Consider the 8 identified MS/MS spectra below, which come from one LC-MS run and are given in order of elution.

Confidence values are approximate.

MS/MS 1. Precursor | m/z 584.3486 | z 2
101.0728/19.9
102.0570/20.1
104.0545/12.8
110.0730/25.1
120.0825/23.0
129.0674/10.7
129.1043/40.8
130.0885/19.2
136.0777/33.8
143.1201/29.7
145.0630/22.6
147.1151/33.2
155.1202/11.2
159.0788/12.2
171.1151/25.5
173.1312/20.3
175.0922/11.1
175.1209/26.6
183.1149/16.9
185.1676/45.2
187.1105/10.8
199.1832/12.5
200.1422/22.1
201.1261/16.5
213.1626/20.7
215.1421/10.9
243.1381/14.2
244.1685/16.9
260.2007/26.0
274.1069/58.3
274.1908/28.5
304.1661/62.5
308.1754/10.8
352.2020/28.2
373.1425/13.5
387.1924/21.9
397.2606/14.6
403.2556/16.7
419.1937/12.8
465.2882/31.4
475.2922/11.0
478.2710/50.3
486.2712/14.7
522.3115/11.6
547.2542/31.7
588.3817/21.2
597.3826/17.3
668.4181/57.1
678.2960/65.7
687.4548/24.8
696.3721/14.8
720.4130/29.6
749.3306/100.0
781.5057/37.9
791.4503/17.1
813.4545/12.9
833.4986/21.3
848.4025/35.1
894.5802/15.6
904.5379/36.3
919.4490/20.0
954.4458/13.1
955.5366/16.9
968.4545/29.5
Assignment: SGELLASIHIK
Probability correct: 99%
Explained intensity: 24%; Backbone bonds with an ion: 8 of 10; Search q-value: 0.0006; Protein: Methionine aminopeptidase (mapA, A0A2X0QEF2); Organism: Brochothrix thermosphacta
Labelled peaks: 102.0570 = Imm-E, 110.0730 = Imm-H, 129.1043 = y1-H2O, 130.0885 = y1-NH3, 145.0630 = b2, 147.1151 = y1, 260.2007 = y2, 274.1069 = b3, 387.1924 = b4, 397.2606 = y3, 597.3826 = y5, 668.4181 = y6, 781.5057 = y7
Looks chimeric with: LTHLPTGIAVAMQDER, charge 3, m/z 584.65; its peaks: 175.1209 = y1, 215.1421 = b2, 304.1661 = y2, 352.2020 = b3, 419.1937 = y3, 465.2882 = b4, 547.2542 = y4, 678.2960 = y5, 720.4130 = b7, 749.3306 = y6, 833.4986 = b8, 848.4025 = y7, 904.5379 = b9, 919.4490 = y8

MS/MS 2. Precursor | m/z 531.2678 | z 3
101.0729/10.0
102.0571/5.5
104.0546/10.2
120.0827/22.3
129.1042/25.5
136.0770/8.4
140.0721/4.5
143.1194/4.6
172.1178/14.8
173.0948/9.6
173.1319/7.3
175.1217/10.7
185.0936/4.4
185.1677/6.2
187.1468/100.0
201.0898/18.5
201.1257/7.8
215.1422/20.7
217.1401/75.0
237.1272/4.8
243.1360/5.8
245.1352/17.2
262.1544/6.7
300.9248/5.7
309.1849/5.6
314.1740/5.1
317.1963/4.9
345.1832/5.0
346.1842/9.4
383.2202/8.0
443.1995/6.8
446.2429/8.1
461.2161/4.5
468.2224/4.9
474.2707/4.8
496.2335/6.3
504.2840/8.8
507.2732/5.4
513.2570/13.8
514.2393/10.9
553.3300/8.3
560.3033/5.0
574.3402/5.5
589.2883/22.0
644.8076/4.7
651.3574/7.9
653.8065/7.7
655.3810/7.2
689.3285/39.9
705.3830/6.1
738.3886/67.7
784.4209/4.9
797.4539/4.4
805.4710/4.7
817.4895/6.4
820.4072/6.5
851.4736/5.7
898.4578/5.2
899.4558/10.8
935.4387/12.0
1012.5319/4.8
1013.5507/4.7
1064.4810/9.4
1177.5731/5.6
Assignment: TIAELEDDMKEAAR
Probability correct: 99%
Explained intensity: 37%; Backbone bonds with an ion: 11 of 13; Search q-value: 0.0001; Protein: UvrABC system protein B (uvrB, A0A1D2LJC5); Organism: Brochothrix thermosphacta
Labelled peaks: 102.0571 = Imm-E, 104.0546 = Imm-M, 175.1217 = y1, 187.1468 = a2, 215.1422 = b2, 314.1740 = int(IAE), 317.1963 = y3, 446.2429 = y4, 468.2224 = y8 2+, 574.3402 = y5, 589.2883 = y10 2+, 644.8076 = y11-H2O 2+, 653.8065 = y11 2+, 689.3285 = y12 2+, 705.3830 = y6, 820.4072 = y7, 935.4387 = y8, 1064.4810 = y9, 1177.5731 = y10

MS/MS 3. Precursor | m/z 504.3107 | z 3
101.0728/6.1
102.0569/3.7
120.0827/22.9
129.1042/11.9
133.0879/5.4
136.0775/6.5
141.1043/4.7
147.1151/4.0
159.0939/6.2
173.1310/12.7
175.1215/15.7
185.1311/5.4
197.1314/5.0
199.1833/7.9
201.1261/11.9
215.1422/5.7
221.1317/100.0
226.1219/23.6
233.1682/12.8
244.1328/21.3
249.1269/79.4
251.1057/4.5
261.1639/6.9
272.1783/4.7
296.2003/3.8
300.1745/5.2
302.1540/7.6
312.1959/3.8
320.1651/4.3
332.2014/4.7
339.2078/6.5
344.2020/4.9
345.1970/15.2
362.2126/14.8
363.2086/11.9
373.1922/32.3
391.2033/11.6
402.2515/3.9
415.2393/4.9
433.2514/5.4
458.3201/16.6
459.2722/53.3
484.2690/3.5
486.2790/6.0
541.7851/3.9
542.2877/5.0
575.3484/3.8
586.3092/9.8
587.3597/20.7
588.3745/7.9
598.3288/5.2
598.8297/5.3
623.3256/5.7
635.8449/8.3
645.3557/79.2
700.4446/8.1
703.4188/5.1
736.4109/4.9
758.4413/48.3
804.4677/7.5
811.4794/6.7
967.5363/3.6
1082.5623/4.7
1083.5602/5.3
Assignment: LKQALEQIEGIIR
Probability correct: 90%
Explained intensity: 6%; Backbone bonds with an ion: 3 of 12; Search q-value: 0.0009
Labelled peaks: 175.1215 = y1, 587.3597 = y5, 700.4446 = y6, 811.4794 = b7

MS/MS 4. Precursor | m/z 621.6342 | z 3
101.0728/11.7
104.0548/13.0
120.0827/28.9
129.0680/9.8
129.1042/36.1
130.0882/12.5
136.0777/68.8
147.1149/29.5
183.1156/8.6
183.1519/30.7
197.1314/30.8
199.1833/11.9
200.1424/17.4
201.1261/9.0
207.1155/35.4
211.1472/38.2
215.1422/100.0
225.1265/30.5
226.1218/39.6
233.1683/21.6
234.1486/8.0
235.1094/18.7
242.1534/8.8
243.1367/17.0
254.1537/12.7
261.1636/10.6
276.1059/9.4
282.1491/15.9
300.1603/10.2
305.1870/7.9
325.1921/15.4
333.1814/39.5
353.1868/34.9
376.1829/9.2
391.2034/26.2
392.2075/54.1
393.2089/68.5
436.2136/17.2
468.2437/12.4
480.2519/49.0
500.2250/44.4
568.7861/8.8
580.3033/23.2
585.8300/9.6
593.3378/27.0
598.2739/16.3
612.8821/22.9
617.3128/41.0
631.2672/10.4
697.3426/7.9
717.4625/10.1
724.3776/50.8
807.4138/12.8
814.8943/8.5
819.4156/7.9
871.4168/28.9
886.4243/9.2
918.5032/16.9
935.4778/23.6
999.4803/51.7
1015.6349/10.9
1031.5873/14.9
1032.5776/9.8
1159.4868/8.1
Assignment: YALDIKDTDMVEM[+15.9949]FR
Probability correct: 90%
Explained intensity: 14%; Backbone bonds with an ion: 4 of 14; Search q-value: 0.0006; Protein: DUF1456 domain-containing protein (BTBSAS_50117, A0A1D2LB35); Organism: Brochothrix thermosphacta
Labelled peaks: 104.0548 = Imm-M, 120.0827 = Imm-F, 136.0777 = Imm-Y, 207.1155 = a2, 235.1094 = b2, 598.2739 = y4, 697.3426 = y5, 814.8943 = y13 2+, 1159.4868 = y9

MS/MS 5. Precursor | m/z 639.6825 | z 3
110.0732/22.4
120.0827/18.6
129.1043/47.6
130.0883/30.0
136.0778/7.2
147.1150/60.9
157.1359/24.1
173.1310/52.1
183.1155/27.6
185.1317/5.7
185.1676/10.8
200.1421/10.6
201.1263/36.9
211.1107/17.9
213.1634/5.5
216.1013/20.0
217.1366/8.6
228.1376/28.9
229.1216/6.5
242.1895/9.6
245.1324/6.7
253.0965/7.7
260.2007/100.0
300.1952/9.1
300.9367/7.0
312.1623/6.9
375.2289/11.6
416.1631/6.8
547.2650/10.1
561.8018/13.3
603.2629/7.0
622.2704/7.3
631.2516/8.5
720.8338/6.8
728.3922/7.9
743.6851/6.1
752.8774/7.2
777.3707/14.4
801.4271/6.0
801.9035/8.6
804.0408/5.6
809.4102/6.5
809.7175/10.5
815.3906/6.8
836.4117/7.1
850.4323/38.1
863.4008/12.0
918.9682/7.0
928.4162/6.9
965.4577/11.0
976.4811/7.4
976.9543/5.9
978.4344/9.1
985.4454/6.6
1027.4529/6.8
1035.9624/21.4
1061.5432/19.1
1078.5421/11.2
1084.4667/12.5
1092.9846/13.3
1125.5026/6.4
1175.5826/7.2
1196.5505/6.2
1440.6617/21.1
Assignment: SLVIDTLNPYFYDKTK
Probability correct: 90%
Explained intensity: 38%; Backbone bonds with an ion: 7 of 15; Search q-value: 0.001; Protein: Ribonuclease J (rnjA, A0A1D2KE14); Organism: Brochothrix thermosphacta
Labelled peaks: 120.0827 = Imm-F, 129.1043 = y1-H2O, 130.0883 = y1-NH3, 136.0778 = Imm-Y, 147.1150 = y1, 173.1310 = a2, 183.1155 = b2-H2O, 201.1263 = b2, 300.1952 = b3, 752.8774 = y12 2+, 801.4271 = y6, 809.4102 = y13 2+, 850.4323 = y14-NH3 2+, 1061.5432 = y8, 1175.5826 = y9

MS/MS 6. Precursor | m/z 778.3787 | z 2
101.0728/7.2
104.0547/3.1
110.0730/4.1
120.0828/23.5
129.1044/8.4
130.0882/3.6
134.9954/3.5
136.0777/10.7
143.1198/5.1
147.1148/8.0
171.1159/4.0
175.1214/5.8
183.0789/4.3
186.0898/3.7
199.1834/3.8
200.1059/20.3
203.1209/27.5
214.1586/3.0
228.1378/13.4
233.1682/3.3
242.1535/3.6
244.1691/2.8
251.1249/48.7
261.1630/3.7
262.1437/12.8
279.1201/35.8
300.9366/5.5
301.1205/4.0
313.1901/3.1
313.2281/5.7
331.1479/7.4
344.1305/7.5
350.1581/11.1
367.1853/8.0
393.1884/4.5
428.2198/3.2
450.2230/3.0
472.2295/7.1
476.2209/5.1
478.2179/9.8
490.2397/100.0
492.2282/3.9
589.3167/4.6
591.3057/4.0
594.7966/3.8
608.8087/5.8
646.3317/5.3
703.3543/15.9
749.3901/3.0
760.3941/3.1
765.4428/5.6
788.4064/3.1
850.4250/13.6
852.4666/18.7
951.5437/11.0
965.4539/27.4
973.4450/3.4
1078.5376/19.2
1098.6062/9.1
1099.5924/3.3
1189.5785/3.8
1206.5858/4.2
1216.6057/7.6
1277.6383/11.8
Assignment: FMAQIDFGGVPMDK
Probability correct: 99%
Explained intensity: 68%; Backbone bonds with an ion: 11 of 13; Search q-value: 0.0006
Labelled peaks: 101.0728 = Imm-Q, 104.0547 = Imm-M, 120.0828 = Imm-F, 129.1044 = y1-H2O, 130.0882 = y1-NH3, 147.1148 = y1, 200.1059 = int(AQ), 214.1586 = int(QI-CO), 242.1535 = int(QI), 251.1249 = a2, 262.1437 = y2, 279.1201 = b2, 313.1901 = int(AQI), 331.1479 = int(MAQ), 344.1305 = int(PMD), 350.1581 = b3, 393.1884 = y3, 428.2198 = int(AQID), 450.2230 = a4, 472.2295 = y4-H2O, 478.2179 = b4, 490.2397 = y4, 591.3057 = b5, 594.7966 = y11-H2O 2+, 646.3317 = y6, 703.3543 = y7, 850.4250 = y8, 965.4539 = y9, 1078.5376 = y10, 1189.5785 = y11-NH3, 1277.6383 = y12

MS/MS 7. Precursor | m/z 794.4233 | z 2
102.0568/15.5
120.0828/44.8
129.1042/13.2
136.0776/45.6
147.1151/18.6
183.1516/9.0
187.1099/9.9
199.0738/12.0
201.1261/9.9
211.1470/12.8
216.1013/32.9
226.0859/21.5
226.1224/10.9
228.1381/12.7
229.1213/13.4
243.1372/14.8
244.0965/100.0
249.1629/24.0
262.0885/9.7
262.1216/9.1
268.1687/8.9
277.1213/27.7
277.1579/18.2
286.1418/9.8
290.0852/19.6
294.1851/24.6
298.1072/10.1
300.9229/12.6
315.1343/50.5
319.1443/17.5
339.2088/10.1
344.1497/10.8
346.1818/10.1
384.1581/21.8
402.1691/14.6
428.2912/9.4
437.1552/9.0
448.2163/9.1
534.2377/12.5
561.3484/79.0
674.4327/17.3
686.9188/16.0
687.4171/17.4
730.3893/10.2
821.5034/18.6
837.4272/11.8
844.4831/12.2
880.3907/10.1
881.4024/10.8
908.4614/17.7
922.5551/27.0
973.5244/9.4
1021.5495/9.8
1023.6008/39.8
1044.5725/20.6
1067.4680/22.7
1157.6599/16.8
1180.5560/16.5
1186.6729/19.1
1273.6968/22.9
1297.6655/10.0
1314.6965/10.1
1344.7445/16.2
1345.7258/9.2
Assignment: NEASYTTFLPAVFK
Probability correct: 90%
Explained intensity: 58%; Backbone bonds with an ion: 10 of 13; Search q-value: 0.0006; Protein: ATP-dependent helicase/deoxyribonuclease subunit B (addB, A0A2X0QQK9); Organism: Brochothrix thermosphacta
Labelled peaks: 102.0568 = Imm-E, 120.0828 = Imm-F, 129.1042 = y1-H2O, 136.0776 = Imm-Y, 147.1151 = y1, 183.1516 = int(LP-CO), 211.1470 = int(LP), 216.1013 = a2, 226.0859 = b2-H2O, 244.0965 = b2, 268.1687 = int(PAV), 277.1579 = y2-NH3, 294.1851 = y2, 298.1072 = b3-NH3, 315.1343 = b3, 384.1581 = b4-H2O, 402.1691 = b4, 561.3484 = y5, 674.4327 = y6, 821.5034 = y7, 922.5551 = y8, 1023.6008 = y9, 1186.6729 = y10, 1273.6968 = y11, 1344.7445 = y12

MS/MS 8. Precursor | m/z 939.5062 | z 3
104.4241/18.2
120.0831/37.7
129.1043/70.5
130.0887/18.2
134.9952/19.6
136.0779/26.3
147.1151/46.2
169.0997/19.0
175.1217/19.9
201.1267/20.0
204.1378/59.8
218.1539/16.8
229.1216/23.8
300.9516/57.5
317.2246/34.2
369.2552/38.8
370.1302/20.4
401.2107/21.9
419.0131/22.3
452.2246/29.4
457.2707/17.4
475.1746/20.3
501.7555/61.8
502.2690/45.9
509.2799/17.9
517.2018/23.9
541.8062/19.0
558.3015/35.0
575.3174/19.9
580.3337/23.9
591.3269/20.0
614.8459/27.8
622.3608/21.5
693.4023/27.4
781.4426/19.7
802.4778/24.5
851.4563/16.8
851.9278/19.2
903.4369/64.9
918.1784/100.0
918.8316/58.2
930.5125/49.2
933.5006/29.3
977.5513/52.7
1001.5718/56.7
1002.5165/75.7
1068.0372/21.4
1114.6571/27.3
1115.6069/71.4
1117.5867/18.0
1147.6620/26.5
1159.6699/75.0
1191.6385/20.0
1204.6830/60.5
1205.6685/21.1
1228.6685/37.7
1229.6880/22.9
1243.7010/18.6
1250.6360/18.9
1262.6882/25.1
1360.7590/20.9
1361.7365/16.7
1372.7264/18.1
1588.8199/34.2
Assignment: M[+15.9949]REDILEVLISEEEIAQKVEELGK
Probability correct: 99%
Explained intensity: 47%; Backbone bonds with an ion: 14 of 23; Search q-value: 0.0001; Protein: Hypoxanthine phosphoribosyltransferase (hpt, A0A1D2L0M0); Organism: Brochothrix thermosphacta
Labelled peaks: 129.1043 = y1-H2O, 130.0887 = y1-NH3, 147.1151 = y1, 204.1378 = y2, 317.2246 = y3, 452.2246 = b7 2+, 475.1746 = int(SEEE), 501.7555 = b8 2+, 558.3015 = b9 2+, 575.3174 = y5, 614.8459 = b10 2+, 622.3608 = y11 2+, 802.4778 = y7, 851.4563 = y15 2+, 851.9278 = b14 2+, 903.4369 = b7, 930.5125 = y8, 933.5006 = p-H2O 3+, 1001.5718 = y9, 1002.5165 = b8, 1114.6571 = y10, 1115.6069 = b9, 1228.6685 = b10, 1243.7010 = y11, 1250.6360 = b21 2+, 1372.7264 = y12, 1588.8199 = y14
Looks chimeric with: VSDVKPGQWLAIYGVGGLGNLALQYAK, charge 3, m/z 939.86; its peaks: 218.1539 = y2, 401.2107 = b4, 509.2799 = y4, 693.4023 = y6, 977.5513 = y9, 1147.6620 = y11, 1204.6830 = y12

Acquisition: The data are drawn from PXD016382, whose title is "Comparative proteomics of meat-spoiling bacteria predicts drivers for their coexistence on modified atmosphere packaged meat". Digestion was done with trypsin. Instrument = Q Exactive HF-X; fragmentation = HCD.